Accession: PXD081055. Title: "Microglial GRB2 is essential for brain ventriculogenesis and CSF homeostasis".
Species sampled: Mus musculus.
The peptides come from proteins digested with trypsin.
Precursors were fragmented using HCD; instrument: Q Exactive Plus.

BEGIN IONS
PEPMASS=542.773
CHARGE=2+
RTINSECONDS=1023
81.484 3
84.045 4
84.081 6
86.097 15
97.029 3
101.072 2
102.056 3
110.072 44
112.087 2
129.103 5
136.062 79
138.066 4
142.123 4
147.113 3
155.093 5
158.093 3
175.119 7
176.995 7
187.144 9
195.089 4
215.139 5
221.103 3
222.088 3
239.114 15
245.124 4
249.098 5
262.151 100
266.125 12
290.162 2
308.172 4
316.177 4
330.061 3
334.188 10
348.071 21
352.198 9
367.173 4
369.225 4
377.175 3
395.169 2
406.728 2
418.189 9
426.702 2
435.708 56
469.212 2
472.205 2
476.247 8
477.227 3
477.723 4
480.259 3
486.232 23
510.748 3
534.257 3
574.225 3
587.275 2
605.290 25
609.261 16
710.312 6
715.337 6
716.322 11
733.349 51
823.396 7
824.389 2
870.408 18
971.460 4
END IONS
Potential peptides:
  ITHQEVDSR - 0.99
Chemical formula: C44H73N15O17
Theoretical neutral mass: 1083.5309 Da
Explained intensity: 70%
Bond coverage: 8 of 8
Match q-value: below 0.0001
Labelled peaks: 84.05 is imm E-H2O; 86.10 is imm L/I; 101.07 is imm Q; 102.06 is imm E; 110.07 is imm H; 112.09 is imm R-NH3; 158.09 is y1-NH3; 175.12 is y1; 187.14 is a2; 215.14 is b2; 221.10 is internal TH-H2O; 239.11 is internal TH; 245.12 is y2-NH3; 262.15 is y2; 266.13 is internal HQ; 334.19 is b3-H2O; 352.20 is b3; 367.17 is internal THQ; 377.18 is y3; 395.17 is internal HQE; 426.70 is y7-H2O(2+); 435.71 is y7(2+); 472.21 is internal QEVD; 476.25 is y4; 477.23 is y8-H2O(2+); 477.72 is y8-NH3(2+); 480.26 is b4; 486.23 is y8(2+); 534.26 is precursor-NH3(2+); 587.28 is y5-H2O; 605.29 is y5; 715.34 is y6-H2O; 716.32 is y6-NH3; 733.35 is y6; 823.40 is b7; 870.41 is y7; 971.46 is y8